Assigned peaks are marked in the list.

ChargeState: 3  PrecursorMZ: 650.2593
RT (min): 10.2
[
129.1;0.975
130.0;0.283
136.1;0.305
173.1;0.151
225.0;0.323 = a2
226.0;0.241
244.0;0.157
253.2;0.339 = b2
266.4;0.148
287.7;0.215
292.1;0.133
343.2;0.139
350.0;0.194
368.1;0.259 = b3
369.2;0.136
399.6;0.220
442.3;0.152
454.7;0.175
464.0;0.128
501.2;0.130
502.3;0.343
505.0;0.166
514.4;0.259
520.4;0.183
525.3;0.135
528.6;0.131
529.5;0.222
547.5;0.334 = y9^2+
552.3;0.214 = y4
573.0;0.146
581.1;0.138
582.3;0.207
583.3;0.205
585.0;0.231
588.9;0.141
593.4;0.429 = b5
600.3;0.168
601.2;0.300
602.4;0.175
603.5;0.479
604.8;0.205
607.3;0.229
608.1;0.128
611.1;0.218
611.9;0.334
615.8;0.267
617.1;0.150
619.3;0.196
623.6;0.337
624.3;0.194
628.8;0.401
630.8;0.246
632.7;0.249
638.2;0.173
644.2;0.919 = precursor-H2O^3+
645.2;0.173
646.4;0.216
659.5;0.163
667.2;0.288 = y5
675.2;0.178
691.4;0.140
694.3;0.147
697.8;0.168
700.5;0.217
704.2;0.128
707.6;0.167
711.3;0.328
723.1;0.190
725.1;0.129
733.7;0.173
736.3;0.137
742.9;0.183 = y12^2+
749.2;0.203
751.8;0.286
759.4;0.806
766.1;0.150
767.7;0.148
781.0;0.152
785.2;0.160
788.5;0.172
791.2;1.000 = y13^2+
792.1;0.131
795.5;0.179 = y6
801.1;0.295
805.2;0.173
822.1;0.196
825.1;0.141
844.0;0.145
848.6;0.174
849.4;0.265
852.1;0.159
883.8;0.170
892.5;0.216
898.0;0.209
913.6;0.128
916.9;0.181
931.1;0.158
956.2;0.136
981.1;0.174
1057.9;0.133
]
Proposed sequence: DHDPQM[Oxidation]DGELKDC[Carbamidomethyl]C[Carbamidomethyl]GR
Estimated probability: 95%
Modifications: oxidation on M6, carbamidomethylation on C13 and carbamidomethylation on C14 | Elemental formula: C74H117N25O31S3 | Precursor mass error: +2.6 ppm | Matched intensity: 19% | From protein: Integrator complex subunit 9 (IntS9, Q95TS5) | Measured neutral mass: 1947.756 Da | Order not shown by the fragments: D1-H2, M6-D7, G8-L10, C13-R16

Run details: Organisms in this study: Drosophila melanogaster and Homo sapiens. Cleaved with trypsin. Instrument = Orbitrap Fusion. Fragment masses are of low resolution, good to about 0.5 m/z.